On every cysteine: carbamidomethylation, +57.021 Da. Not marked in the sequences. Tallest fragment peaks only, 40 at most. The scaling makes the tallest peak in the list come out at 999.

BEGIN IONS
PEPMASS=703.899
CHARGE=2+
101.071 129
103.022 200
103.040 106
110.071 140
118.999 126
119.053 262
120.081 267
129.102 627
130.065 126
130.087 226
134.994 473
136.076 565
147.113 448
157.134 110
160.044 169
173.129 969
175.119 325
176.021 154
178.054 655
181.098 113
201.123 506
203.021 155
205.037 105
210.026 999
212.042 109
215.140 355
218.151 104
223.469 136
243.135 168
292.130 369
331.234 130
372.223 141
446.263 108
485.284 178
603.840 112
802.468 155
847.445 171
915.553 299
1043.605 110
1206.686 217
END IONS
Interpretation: TVYQIDKLDLAK (confidence 99%)
Formula: C64H107N15O20
Theoretical neutral mass: 1405.7817 Da
Intensity explained: 41%
Bonds covered: 8 of 11
Protein match: ATP-dependent RNA helicase HAS1 (HAS1, Q03532)
Protein's organism: Saccharomyces cerevisiae
Precursor neutral mass: 1405.783 Da
Order not shown by the fragments: T1-V2, D6-L8
Marked peaks: 147.113: y_1; 218.151: y_2; 331.234: y_3; 446.263: y_4; 802.468: y_7; 915.553: y_8; 1043.605: y_9; 603.840: y_10(2+); 201.123: b_2; 129.102: y_1-H2O; 130.087: y_1-NH3; 173.129: a_2; 101.071: imm. Q; 136.076: imm. Y

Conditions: The study's record names Chlamydomonas reinhardtii and Saccharomyces cerevisiae. The study asks how the ER membrane protein Ema19 affects the fate of mitochondrial precursor proteins that fail to be imported in yeast. The digestion used trypsin. The measurements were made on Q Exactive HF. The software merged each recognised isotope cluster into one peak at charge 1.